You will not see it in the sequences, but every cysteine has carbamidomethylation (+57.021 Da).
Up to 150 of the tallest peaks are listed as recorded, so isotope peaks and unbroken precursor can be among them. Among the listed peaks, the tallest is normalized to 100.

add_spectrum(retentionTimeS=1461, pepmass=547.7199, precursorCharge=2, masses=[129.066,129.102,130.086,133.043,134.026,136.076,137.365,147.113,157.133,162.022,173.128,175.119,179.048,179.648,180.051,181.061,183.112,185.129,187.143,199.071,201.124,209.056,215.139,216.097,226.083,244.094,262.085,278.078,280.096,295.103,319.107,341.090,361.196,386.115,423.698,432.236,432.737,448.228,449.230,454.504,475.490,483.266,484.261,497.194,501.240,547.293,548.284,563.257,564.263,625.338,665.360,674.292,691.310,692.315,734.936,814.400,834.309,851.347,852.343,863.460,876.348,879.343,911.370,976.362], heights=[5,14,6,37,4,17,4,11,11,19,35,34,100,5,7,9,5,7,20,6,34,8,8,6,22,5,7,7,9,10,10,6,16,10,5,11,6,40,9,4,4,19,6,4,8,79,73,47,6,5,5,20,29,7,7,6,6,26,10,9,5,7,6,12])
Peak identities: y1 (175.12); y2 (361.20); y3 (448.23); y4 (563.26); y5 (691.31); y6 (851.35); b2 (244.09); y5-NH3 (674.29); y6-NH3 (834.31); b2-H2O (226.08); b3-H2O (386.12); a2 (216.10); imm. C(cam) (133.04); y3 isotope (449.23); y4 isotope (564.26); y5 isotope (692.32); y6 isotope (852.34)
ID: ENCQDSWR
Reliability: 99%
Formula: C43H63N15O17S
Theoretical neutral mass: 1093.4247 Da
Mass error: +0.5 ppm
Backbone bonds with an ion: 6 of 7
Source protein: 6-phosphogluconate dehydrogenase, decarboxylating (PGD, P52209)
Residues: 400-407
Species: Homo sapiens
Neutral mass: 1093.425 Da
Cleavage: one end was not made by the enzyme
Order not shown by the fragments: E1-N2

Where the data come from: The specimen is from Homo sapiens. Conditions of this sample: material: L-PRF conditioned medium; extract: conditioned medium, 3 kDa ultrafiltration. Proteins were digested with trypsin. Tandem mass spectra were obtained on LTQ Orbitrap Elite by means of HCD fragmentation.